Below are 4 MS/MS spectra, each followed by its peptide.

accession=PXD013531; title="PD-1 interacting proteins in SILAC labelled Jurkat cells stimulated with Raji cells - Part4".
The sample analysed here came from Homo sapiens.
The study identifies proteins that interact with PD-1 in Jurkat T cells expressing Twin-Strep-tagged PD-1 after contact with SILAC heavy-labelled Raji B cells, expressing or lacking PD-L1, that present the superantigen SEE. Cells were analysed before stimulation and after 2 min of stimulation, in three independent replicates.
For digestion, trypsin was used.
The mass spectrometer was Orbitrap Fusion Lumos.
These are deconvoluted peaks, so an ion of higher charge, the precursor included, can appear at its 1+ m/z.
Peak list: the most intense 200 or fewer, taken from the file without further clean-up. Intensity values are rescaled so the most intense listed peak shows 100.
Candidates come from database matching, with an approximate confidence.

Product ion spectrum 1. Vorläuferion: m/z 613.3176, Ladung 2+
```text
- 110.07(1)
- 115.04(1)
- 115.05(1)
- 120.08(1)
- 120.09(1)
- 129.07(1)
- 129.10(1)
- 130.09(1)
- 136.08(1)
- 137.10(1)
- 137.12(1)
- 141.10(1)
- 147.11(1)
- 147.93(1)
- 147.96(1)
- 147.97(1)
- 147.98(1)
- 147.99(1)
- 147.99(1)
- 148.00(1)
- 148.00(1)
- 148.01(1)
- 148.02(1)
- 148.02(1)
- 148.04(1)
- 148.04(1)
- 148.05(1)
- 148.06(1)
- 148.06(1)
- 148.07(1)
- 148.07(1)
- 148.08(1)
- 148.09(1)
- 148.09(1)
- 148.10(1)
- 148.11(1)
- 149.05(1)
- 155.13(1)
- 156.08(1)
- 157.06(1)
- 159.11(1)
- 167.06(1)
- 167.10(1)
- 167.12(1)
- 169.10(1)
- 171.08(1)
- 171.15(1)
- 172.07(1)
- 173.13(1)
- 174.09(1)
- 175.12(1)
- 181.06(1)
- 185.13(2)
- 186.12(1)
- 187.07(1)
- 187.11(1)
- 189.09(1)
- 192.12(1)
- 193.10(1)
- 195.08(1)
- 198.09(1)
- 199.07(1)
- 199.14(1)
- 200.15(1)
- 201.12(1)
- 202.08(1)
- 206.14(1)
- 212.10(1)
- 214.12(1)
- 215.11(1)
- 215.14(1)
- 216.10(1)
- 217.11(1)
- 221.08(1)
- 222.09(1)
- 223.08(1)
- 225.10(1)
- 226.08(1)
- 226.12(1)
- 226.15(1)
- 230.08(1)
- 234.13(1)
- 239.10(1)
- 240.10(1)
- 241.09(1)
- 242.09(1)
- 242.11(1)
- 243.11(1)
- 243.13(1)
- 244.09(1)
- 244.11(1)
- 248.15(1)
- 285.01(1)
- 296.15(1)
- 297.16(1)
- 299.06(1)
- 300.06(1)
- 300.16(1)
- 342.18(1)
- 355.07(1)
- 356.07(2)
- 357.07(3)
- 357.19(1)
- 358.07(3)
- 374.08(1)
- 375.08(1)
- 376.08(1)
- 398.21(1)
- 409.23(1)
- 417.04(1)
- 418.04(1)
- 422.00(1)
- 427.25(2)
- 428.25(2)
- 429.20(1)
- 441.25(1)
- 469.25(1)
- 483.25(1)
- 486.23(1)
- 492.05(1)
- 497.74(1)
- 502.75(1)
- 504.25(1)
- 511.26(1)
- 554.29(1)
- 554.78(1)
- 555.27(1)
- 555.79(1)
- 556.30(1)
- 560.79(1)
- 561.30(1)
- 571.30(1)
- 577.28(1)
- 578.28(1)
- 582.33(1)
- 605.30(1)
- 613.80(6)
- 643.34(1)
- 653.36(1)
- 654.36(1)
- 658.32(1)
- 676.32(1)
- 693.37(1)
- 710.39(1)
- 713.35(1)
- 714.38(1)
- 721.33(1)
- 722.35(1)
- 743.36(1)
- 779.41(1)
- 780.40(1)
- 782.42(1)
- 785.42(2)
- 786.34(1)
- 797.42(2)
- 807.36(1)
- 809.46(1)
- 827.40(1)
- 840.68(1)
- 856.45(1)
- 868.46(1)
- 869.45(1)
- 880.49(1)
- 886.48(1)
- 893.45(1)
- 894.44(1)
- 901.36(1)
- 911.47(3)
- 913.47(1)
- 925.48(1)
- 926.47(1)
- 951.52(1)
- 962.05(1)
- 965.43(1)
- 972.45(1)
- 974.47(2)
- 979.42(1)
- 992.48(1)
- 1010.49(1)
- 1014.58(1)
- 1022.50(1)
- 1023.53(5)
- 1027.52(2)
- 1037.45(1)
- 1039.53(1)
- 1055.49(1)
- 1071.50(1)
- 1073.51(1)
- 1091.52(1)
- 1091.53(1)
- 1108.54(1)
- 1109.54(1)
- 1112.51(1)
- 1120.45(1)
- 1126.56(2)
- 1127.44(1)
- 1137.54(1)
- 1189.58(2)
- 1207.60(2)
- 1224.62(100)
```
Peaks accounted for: 911.47 -> y8; 1126.56 -> y10; 797.42 -> y7; 511.26 -> y9-H2O 2+; 469.25 -> y4; 1039.53 -> y9; 582.33 -> y5; 137.12 -> y1-H2O; 710.39 -> y6; 1022.50 -> y9-NH3; 398.21 -> y3; 187.11 -> b2; 297.16 -> b3-H2O; 155.13 -> y1; 894.44 -> y8-NH3; 1109.54 -> y10-NH3; 555.27 -> y10-NH3 2+; 159.11 -> a2; 1108.54 -> y10-H2O; 780.40 -> y7-NH3; 554.78 -> y10-H2O 2+; 779.41 -> y7-H2O; 693.37 -> y6-NH3; 893.45 -> y8-H2O; 169.10 -> b2-H2O
Best candidate: VSQNSQLANEK(+8), 90%
Precursor mass error: +1.4 ppm; Taxon: Homo sapiens

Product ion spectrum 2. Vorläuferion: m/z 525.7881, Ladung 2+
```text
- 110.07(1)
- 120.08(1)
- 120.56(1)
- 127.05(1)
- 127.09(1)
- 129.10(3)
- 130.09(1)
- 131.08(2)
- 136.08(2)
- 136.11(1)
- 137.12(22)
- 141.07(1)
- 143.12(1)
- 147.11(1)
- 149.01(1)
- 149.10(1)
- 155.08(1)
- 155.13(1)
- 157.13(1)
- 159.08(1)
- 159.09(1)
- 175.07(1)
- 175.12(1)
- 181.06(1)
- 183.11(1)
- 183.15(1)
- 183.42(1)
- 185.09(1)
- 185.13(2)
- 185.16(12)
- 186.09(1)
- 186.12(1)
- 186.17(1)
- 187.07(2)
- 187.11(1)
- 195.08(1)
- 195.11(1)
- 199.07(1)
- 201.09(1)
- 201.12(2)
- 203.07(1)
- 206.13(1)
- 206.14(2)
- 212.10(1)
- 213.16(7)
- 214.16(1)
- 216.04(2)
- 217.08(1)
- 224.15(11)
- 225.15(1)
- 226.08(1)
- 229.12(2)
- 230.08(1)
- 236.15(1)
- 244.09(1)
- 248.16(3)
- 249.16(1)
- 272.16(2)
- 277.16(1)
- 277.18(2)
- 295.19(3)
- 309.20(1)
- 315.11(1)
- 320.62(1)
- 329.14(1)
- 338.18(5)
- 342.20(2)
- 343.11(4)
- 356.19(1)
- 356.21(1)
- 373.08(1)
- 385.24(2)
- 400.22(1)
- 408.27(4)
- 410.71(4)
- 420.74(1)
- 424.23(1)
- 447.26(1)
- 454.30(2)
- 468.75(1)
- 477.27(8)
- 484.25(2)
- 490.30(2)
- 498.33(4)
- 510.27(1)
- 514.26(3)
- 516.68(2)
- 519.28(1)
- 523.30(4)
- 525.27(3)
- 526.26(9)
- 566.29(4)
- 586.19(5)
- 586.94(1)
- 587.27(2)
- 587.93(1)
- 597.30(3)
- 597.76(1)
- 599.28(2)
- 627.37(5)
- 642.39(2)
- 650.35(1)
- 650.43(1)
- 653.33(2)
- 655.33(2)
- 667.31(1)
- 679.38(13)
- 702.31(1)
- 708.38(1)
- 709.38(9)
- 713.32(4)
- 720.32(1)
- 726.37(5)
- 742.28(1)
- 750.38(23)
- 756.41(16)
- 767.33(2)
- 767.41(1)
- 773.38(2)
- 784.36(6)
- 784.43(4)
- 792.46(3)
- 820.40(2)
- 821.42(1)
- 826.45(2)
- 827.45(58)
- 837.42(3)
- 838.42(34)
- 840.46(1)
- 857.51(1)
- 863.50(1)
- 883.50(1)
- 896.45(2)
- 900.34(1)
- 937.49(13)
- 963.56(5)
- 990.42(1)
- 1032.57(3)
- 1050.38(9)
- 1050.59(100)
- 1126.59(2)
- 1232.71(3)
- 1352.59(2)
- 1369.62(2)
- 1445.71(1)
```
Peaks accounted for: 838.42 -> y6; 137.12 -> y1-H2O; 937.49 -> y7; 185.16 -> a2; 709.38 -> y5; 213.16 -> b2; 523.30 -> y4; 410.71 -> y6-H2O 2+; 408.27 -> y3; 820.40 -> y6-H2O; 896.45 -> b7; 342.20 -> b3; 510.27 -> b4-H2O; 186.17 -> a2 13C; 159.09 -> W immonium; 155.13 -> y1; 214.16 -> b2 13C
Best candidate: IVEWDSR(+10)K(+8), 99%
Precursor mass error: -0.8 ppm; Taxon: Homo sapiens

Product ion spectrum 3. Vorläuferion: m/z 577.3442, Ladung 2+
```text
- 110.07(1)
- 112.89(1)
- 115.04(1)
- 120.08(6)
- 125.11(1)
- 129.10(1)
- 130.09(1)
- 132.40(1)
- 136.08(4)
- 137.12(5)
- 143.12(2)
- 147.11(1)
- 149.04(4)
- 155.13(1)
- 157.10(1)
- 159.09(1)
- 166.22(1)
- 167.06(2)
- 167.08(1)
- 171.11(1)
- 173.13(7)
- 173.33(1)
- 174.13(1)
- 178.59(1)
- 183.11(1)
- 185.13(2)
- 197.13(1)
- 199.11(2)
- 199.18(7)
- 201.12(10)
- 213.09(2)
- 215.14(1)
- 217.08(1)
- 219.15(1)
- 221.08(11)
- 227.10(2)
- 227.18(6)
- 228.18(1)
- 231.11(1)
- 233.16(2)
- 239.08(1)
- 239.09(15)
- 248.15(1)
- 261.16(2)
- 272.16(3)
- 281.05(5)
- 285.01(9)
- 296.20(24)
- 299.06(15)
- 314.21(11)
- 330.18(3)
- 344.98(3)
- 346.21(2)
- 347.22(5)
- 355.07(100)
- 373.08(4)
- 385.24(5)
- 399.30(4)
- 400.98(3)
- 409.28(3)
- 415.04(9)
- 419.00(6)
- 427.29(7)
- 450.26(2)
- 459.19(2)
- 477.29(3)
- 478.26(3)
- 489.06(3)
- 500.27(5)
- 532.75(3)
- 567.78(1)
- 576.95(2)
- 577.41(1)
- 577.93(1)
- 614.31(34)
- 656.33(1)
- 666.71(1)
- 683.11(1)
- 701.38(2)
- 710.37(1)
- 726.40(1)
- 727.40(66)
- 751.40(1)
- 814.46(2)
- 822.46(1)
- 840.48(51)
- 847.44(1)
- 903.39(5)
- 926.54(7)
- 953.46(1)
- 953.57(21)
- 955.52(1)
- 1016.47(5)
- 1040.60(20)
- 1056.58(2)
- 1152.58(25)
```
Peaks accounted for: 727.40 -> y6; 840.48 -> y7; 614.31 -> y5; 296.20 -> b3-H2O; 953.57 -> y8; 1040.60 -> y9; 314.21 -> b3; 201.12 -> b2; 199.18 -> internal LL-CO; 427.29 -> b4; 173.13 -> a2; 227.18 -> internal LL; 500.27 -> y4; 385.24 -> y3; 399.30 -> a4; 477.29 -> y8 2+; 272.16 -> y2; 409.28 -> b4-H2O; 185.13 -> y1; 710.37 -> y6-NH3; 183.11 -> b2-H2O; 228.18 -> internal LL 13C; 174.13 -> a2 13C
Best candidate: LSLLLNDISR(+10), 99%
Precursor mass error: -0.3 ppm; Taxon: Homo sapiens

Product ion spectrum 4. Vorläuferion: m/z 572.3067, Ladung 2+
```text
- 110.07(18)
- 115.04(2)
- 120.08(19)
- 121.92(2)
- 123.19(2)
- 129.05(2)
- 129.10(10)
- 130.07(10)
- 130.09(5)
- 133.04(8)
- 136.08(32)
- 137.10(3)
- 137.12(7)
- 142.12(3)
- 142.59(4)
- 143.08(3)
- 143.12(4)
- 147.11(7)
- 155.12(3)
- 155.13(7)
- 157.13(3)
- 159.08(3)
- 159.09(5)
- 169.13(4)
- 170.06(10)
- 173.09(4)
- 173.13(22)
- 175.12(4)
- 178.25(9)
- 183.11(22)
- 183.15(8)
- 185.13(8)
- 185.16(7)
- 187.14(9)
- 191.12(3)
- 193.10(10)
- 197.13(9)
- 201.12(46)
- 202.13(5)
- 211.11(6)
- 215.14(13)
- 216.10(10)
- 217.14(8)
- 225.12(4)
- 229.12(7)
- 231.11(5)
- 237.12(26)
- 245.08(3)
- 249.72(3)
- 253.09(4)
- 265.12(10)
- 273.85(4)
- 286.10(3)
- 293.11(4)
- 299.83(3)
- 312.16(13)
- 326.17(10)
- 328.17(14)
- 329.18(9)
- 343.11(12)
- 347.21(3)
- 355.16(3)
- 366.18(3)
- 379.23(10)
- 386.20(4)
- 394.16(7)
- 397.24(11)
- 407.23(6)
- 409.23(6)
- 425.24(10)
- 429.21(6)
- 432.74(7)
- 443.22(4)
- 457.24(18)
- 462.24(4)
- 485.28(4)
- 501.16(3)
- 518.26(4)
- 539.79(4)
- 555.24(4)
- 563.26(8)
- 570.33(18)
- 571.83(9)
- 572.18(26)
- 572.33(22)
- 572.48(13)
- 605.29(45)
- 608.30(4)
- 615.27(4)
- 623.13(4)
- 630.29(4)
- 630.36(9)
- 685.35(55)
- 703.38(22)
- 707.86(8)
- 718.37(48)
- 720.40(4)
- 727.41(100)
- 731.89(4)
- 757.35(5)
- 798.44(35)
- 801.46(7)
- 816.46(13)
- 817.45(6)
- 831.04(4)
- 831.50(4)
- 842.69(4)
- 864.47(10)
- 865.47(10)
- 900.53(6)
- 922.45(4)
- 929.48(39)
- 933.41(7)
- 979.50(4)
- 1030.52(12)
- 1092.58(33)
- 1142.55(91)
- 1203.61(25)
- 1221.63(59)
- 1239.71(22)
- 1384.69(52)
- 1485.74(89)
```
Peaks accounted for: 685.35 -> y6; 929.48 -> y8; 798.44 -> y7; 570.33 -> y5; 457.24 -> y4; 328.17 -> b3-H2O; 215.14 -> b2; 1030.52 -> y9; 187.14 -> a2; 197.13 -> b2-H2O; 185.13 -> y1; 386.20 -> y3
Best candidate: LTMLDIASNR(+10), 99%
Precursor mass error: -0.4 ppm; Taxon: Homo sapiens